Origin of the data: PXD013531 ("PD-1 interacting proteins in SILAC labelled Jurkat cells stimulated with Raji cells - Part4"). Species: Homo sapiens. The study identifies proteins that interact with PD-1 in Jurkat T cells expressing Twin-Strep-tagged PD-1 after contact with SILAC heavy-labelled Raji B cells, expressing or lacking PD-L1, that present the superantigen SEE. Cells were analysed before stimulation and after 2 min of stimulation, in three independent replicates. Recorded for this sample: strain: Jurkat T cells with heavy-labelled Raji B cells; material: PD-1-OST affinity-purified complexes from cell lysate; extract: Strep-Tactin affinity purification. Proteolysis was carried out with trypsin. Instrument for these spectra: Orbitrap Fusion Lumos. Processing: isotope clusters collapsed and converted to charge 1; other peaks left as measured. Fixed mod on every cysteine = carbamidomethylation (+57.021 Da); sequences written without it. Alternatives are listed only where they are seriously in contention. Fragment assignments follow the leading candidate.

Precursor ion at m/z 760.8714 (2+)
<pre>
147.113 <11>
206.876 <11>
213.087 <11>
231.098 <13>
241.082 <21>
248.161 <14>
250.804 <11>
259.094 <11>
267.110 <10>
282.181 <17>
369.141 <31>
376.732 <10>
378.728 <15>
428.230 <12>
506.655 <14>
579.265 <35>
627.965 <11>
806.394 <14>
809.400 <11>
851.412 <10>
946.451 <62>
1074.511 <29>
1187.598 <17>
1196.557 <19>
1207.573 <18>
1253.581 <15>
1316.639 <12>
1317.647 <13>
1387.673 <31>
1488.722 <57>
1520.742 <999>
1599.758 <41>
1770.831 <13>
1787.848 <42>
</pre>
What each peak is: no ion series assigned
Best candidate: no confident match